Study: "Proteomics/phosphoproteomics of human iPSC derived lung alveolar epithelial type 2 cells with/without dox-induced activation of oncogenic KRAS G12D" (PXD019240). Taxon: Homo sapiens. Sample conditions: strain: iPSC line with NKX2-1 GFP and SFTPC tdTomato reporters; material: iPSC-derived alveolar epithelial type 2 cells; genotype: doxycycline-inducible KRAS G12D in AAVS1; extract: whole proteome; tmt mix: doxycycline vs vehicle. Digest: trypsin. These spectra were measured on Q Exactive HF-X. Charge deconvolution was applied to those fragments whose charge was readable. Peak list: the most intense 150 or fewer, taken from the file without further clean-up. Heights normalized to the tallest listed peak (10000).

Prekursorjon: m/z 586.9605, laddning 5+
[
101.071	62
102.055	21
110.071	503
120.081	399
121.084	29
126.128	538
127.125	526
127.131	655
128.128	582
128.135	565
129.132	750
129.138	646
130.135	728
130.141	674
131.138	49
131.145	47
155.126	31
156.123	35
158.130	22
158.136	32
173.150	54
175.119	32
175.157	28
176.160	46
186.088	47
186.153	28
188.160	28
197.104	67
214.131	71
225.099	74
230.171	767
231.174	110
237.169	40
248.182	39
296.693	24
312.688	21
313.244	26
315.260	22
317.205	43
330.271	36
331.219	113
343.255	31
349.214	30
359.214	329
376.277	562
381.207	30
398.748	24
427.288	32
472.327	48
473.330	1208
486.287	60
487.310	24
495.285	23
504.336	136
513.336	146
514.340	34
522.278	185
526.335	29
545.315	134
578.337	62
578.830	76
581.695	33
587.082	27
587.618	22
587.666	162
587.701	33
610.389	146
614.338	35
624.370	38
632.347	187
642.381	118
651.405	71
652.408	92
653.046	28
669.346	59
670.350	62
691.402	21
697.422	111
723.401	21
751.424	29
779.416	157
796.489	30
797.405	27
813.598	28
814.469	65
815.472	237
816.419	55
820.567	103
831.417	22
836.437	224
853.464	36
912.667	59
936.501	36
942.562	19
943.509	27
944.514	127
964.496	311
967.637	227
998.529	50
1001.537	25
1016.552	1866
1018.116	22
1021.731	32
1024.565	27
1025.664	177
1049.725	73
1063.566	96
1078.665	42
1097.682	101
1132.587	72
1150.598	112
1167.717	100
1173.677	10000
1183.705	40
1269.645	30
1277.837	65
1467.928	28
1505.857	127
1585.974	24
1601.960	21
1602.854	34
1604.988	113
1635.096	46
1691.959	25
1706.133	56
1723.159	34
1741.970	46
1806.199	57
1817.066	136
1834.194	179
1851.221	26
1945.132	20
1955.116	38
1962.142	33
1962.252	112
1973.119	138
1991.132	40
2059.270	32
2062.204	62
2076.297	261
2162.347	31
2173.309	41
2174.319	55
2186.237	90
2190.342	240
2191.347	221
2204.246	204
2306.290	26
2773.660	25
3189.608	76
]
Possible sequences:
1. [TMT6plex]-LIK[TMT6plex]VHLDK[TMT6plex]AQQNNVEHK[TMT6plex] - 0.90
Formula: C120[13C]16H228N32[15N]4O34
Precursor error: +0.8 ppm
Matched intensity: 32%
From protein: Small ribosomal subunit protein eS7 (RPS7, P62081)
Position in protein: 153-169
Protein's organism: Homo sapiens
Precursor neutral mass: 2929.766 Da
Residues whose order the peaks leave open: I2-K3, L6-D7
Assigned peaks:
| m/z | ion |
|---|---|
| 101.07 | imm(Q) |
| 102.06 | imm(E) |
| 110.07 | imm(H) |
| 126.13 | reporter |
| 127.13 | reporter |
| 127.13 | reporter |
| 128.13 | reporter |
| 128.14 | reporter |
| 129.13 | reporter |
| 129.14 | reporter |
| 130.14 | reporter |
| 130.14 | reporter |
| 131.14 | reporter |
| 131.15 | reporter |
| 230.17 | intact tag |
| 231.17 | intact tag isotope |
| 312.69 | y(3)-18(2+) |
| 315.26 | a(1) |
| 343.26 | b(1) |
| 376.28 | y(1) |
| 513.34 | y(2) |
| 514.34 | y(2) isotope |
| 624.37 | y(3)-18 |
| 642.38 | y(3) |
| 813.60 | b(3) |
| 912.67 | b(4) |
| 1021.73 | a(5) |
| 1049.73 | b(5) |
| 1277.84 | b(7) |
| 1635.10 | b(8) |
| 1706.13 | b(9) |
| 1806.20 | a(10) |
| 1834.19 | b(10) |
| 1962.25 | b(11) |
| 2059.27 | b(12)-17 |
| 2076.30 | b(12) |
| 2162.35 | a(13) |
| 2173.31 | b(13)-17 |
| 2174.32 | b(13)-17 isotope |
| 2190.34 | b(13) |
| 2191.35 | b(13) isotope |